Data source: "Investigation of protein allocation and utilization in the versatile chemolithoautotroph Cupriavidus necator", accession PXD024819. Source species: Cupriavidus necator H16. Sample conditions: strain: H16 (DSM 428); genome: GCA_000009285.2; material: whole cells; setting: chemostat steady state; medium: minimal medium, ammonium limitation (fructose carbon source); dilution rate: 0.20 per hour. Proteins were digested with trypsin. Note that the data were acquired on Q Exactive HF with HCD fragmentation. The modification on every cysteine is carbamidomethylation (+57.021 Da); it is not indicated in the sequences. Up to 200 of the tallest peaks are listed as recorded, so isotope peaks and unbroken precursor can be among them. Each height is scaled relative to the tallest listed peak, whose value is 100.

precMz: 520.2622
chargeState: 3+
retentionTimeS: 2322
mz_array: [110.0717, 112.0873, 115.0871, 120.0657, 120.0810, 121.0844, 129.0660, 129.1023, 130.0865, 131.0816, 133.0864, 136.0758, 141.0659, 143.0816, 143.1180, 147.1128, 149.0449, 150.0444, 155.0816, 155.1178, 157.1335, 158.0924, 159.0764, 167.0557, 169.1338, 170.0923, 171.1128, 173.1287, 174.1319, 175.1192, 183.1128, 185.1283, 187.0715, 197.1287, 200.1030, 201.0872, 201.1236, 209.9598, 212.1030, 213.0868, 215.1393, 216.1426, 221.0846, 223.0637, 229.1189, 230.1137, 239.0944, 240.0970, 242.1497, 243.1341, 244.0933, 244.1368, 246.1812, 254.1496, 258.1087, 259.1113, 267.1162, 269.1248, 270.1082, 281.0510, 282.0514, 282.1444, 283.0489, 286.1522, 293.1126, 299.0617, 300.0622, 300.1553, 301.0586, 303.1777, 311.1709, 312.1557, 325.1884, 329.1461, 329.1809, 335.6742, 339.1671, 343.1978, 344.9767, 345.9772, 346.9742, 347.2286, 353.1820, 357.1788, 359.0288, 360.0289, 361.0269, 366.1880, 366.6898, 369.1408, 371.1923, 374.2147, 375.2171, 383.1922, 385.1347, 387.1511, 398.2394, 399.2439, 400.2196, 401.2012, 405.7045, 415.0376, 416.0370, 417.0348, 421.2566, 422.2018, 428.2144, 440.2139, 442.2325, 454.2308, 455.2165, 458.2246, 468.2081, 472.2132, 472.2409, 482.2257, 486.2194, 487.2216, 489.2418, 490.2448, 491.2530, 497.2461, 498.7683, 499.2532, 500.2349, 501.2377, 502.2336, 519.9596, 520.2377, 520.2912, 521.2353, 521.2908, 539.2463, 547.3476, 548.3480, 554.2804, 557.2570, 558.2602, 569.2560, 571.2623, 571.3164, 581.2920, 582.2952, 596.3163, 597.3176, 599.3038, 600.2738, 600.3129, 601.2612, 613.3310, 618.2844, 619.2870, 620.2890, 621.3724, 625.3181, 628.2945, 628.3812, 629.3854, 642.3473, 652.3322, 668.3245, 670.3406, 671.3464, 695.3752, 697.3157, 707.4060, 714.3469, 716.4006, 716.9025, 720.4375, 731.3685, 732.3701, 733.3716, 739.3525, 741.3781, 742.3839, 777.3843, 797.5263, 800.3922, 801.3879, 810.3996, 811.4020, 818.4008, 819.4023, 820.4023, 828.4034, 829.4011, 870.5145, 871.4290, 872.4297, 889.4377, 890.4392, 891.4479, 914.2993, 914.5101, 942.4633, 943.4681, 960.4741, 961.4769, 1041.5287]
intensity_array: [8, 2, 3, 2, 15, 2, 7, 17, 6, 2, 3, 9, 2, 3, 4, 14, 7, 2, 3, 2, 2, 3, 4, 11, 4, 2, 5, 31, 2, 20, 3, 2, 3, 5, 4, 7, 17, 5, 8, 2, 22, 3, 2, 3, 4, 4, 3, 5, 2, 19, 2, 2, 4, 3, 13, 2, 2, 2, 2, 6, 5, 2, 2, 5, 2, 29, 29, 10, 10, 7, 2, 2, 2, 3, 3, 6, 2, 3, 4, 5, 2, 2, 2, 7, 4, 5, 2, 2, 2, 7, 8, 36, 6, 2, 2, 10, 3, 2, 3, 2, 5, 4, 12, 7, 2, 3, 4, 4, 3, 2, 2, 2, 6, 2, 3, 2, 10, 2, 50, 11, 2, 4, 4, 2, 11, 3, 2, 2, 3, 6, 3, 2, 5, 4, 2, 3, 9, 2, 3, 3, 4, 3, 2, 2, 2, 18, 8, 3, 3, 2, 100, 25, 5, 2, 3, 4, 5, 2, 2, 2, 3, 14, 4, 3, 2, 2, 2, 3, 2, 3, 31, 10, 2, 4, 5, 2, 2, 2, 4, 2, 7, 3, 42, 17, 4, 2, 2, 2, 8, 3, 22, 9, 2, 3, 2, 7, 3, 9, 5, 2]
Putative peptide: IEGAEVAASLEDAQR
Reliability: 0.99
PTMs: none
Theoretical neutral mass: 1557.7635 Da
Bond coverage: 13 of 14
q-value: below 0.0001
Protein match: Dihydrofolate reductase (folA2, Q0K888)
Protein positions: 72-86
Protein's organism: Cupriavidus necator
Residues whose order the peaks leave open: I1-E2
Assigned peaks:
- immonium R-NH3, 112.0873
- int AA-CO, 115.0871
- int GA, 129.0660
- int AS-CO, 131.0816
- int AS-H2O, 141.0659
- int AA, 143.0816
- int VA-CO, 143.1180
- y1-NH3+, 158.0924
- int AS, 159.0764
- int VA, 171.1128
- int SL-CO, 173.1287
- int SL-CO iso1, 174.1319
- y1+, 175.1192
- int SL-H2O, 183.1128
- int EG, 187.0715
- int AQ, 200.1030
- int AE, 201.0872
- int SL, 201.1236
- int AAS-H2O, 212.1030
- a2+, 215.1393
- a2+ iso1, 216.1426
- int EV, 229.1189
- int AAS, 230.1137
- int EGA-H2O, 240.0970
- int VAA, 242.1497
- b2+, 243.1341
- b2+ iso1, 244.1368
- int EGA, 258.1087
- int EGA iso1, 259.1113
- b3-H2O+, 282.1444
- y2-NH3+, 286.1522
- b3+, 300.1553
- y2+, 303.1777
- int VAAS, 329.1809
- a4+, 343.1978
- b4-H2O+, 353.1820
- y6-H2O++, 357.1788
- y6++, 366.1880
- y6++ iso1, 366.6898
- b4+, 371.1923
- y3+, 374.2147
- y3+ iso1, 375.2171
- int EGAE, 387.1511
- int ASLE, 401.2012
- y4-NH3+, 472.2132
- a5+, 472.2409
- b5-H2O+, 482.2257
- y4+, 489.2418
- y4+ iso1, 490.2448
- y4+ iso2, 491.2530
- b5+, 500.2349
- b5+ iso1, 501.2377
- b6-H2O+, 581.2920
- b6-H2O+ iso1, 582.2952
- b6+, 599.3038
- y5-H2O+, 600.2738
- b6+ iso1, 600.3129
- y5-NH3+, 601.2612
- y5+, 618.2844
- y5+ iso1, 619.2870
- y5+ iso2, 620.2890
- a7+, 642.3473
- b7-H2O+, 652.3322
- b7+, 670.3406
- b7+ iso1, 671.3464
- y6-NH3+, 714.3469
- y6+, 731.3685
- y6+ iso1, 732.3701
- y6+ iso2, 733.3716
- b8+, 741.3781
- b8+ iso1, 742.3839
- y7-H2O+, 800.3922
- b9-H2O+, 810.3996
- b9-H2O+ iso1, 811.4020
- y7+, 818.4008
- y7+ iso1, 819.4023
- y7+ iso2, 820.4023
- b9+, 828.4034
- b9+ iso1, 829.4011
- y8-H2O+, 871.4290
- y8-H2O+ iso1, 872.4297
- y8+, 889.4377
- y8+ iso1, 890.4392
- y8+ iso2, 891.4479
- y9-H2O+, 942.4633
- y9-H2O+ iso1, 943.4681
- y9+, 960.4741
- y9+ iso1, 961.4769
- y10-H2O+, 1041.5287